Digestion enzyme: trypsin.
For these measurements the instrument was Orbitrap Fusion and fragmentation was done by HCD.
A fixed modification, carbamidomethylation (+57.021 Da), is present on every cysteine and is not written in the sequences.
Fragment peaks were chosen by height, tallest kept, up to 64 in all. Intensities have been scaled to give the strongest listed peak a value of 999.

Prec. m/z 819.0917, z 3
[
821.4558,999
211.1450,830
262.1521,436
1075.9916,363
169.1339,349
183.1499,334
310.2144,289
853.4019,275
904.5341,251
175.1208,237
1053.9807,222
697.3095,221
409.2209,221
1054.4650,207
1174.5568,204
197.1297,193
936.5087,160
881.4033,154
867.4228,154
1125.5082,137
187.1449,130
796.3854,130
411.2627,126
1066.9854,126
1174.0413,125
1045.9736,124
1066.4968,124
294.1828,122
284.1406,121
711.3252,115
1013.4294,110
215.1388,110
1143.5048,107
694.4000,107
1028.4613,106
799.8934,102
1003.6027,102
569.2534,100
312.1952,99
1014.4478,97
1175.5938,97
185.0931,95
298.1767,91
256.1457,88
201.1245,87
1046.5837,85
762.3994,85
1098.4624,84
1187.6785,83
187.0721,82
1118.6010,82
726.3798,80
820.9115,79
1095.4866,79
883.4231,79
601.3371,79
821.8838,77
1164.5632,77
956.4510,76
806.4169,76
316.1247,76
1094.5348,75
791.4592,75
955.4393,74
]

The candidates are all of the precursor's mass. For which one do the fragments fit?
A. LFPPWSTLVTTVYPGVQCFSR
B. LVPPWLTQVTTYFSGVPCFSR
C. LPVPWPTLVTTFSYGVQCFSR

C = LPVPWPTLVTTFSYGVQCFSR.

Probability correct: 99%
Fragment matches:
y1: 175.1208
y2: 262.1521
y3: 409.2209
y4: 569.2534
y5: 697.3095
y6: 796.3854
y7: 853.4019
b2: 211.1450
b3: 310.2144
b8: 904.5341
b9: 1003.6027
b11-H2O: 1187.6785
a2: 183.1499
int. PVP: 294.1828
int. PTL: 312.1952
int. PTLV: 411.2627
int. PWPTLV: 694.4000